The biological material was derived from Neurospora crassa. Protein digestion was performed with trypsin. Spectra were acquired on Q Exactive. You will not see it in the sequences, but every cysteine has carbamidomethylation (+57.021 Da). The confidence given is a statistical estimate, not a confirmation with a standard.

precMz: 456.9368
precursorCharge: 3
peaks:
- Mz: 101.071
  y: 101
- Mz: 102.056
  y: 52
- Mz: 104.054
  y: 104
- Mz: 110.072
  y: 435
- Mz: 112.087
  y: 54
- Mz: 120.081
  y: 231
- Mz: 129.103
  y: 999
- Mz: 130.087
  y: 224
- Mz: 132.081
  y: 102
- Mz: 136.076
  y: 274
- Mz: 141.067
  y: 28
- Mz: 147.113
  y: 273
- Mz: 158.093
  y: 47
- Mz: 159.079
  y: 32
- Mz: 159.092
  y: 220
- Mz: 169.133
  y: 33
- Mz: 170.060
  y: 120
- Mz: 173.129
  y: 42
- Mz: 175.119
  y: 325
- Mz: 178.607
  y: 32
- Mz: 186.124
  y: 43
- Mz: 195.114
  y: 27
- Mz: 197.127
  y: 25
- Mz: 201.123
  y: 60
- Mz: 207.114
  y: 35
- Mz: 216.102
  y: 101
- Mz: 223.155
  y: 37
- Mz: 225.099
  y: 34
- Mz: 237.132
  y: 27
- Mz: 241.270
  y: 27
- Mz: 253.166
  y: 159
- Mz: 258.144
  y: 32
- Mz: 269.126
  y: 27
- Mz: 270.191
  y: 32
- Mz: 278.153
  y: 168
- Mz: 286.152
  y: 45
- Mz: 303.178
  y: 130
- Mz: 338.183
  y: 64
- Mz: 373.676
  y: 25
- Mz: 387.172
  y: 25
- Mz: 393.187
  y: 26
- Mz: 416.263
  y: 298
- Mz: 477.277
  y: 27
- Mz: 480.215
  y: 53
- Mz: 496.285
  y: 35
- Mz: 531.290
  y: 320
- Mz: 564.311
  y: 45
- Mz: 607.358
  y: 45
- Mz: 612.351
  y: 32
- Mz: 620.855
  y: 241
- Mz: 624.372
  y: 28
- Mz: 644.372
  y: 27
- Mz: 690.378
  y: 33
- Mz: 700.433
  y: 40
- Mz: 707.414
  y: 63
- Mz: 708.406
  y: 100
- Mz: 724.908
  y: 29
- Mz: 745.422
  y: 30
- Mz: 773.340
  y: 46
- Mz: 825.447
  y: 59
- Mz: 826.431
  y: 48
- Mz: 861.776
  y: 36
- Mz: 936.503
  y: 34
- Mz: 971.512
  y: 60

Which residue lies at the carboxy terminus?
R (arginine).

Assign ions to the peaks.
Q immonium 101.071, E immonium 102.056, R-NH3 immonium 112.087, y1-NH3 158.093, y1 175.119, y2-NH3 286.152, y2 303.178, y3 416.263, b8^2+ 477.277, int. LRPE 496.285, y4 531.290, y9^2+ 564.311, b5-NH3 607.358, y10^2+ 620.855, y5 644.372, b6-H2O 707.414, b6-NH3 708.406, y6 745.422, y8 971.512

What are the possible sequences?
KLRPETIDIQR, almost certain

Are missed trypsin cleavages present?
The chain stayed uncut after K1, which makes 1.

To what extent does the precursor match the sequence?
Theoretical m/z 456.9368; mass error +0.1 ppm.

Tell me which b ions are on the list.
b8.

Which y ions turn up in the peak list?
y1, y2, y3, y4, y5, y6, y8, y9 and y10.